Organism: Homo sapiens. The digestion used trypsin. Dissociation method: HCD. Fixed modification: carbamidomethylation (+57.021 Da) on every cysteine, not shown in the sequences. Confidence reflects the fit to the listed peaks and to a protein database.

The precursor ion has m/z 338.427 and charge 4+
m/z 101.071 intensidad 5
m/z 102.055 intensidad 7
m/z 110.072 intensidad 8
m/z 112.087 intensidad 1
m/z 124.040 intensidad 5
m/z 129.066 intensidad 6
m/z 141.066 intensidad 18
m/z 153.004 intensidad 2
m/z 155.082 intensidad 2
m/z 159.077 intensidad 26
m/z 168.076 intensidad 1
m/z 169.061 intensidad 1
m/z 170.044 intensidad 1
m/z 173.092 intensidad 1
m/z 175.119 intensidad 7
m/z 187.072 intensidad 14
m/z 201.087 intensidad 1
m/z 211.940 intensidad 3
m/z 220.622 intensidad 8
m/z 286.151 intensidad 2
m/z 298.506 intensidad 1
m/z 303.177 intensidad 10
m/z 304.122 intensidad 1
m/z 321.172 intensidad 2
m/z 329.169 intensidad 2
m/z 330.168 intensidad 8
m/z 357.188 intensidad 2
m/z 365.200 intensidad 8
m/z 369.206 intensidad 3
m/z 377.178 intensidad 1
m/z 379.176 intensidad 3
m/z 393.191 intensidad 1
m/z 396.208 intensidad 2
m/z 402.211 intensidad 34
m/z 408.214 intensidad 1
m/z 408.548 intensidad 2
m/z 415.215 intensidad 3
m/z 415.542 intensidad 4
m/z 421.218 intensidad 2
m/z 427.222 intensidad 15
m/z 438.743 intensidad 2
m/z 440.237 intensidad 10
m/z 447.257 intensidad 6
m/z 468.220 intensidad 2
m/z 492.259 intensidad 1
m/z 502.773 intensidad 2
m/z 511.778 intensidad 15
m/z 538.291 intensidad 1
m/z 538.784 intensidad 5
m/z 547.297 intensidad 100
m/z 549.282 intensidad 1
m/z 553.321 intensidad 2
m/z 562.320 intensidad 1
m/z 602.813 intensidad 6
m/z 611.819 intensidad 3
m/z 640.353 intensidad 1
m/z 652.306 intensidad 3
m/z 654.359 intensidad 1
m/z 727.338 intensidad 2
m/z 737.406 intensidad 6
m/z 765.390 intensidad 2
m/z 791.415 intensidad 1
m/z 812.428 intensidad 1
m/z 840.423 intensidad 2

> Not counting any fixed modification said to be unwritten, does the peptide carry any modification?
None.

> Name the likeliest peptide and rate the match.
AGEAERPSLHQR, 99%

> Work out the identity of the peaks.
- y1 +R, 175.119
- y2 +Q, 303.177
- y3 +H, 440.237
- y3++, 220.622
- y4 +L, 553.321
- y5 +S, 640.353
- y6 +P, 737.406
- y6++, 369.206
- y7++ +R, 447.257
- y7+++, 298.506
- y8++ +E, 511.778
- y9++ +A, 547.297
- y9+++, 365.200
- y10++ +E, 611.819
- y10+++, 408.214
- y11+++ +G, 427.222
- b2 +AG, 129.066
- y2-NH3, 286.151
- y7-NH3++, 438.743
- y8-H2O++, 502.773
- y9-H2O++, 538.291
- y9-NH3++, 538.784
- y10-H2O++, 602.813
- a2, 101.071
- internal GE-CO, 159.077
- internal GE-H2O, 169.061
- internal EA-CO, 173.092
- internal GE, 187.072
- internal EA, 201.087
- internal AER, 357.188
- immonium E, 102.055
- immonium H, 110.072
- immonium R-NH3, 112.087
- y10+++ isotope, 408.548

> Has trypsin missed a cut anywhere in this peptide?
None were missed.